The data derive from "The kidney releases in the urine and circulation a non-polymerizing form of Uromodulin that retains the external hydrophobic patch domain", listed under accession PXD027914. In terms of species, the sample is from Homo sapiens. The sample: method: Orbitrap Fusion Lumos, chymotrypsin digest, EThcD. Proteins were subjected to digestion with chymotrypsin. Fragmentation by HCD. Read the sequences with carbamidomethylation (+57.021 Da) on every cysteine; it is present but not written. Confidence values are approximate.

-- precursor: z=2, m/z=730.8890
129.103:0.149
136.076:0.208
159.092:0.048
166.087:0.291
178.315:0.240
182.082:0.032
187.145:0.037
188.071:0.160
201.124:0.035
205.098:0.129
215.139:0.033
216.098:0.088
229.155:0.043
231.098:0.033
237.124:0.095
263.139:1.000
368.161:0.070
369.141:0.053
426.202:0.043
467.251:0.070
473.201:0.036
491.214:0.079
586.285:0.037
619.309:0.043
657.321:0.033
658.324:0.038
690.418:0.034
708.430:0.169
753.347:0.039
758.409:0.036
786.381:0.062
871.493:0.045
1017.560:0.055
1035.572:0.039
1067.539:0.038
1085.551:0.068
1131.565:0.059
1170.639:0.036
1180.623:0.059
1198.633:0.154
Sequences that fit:
1) [-17.0265]-QLEIKIPETYPF, highly likely, 90%
Modifications: cyclisation to pyroglutamate on the N-terminus; Elemental formula: C71H105N13O20; Error: +2.4 ppm; Share of listed intensity explained: 57%; Cleavages seen: 5 of 11; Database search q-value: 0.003; Taxon: Homo sapiens; Neutral mass: 1459.763 Da
Fragment matches:
- 136.076: imm Y
- 166.087: y1+
- 231.098: int ET
- 263.139: y2+
- 426.202: y3+
- 467.251: b4+
- 491.214: int PETY
- 690.418: b6-H2O+
- 708.430: b6+
- 753.347: y6+
- 1017.560: b9-H2O+
- 1035.572: b9+
- 1170.639: a10+
- 1180.623: b10-H2O+
- 1198.633: b10+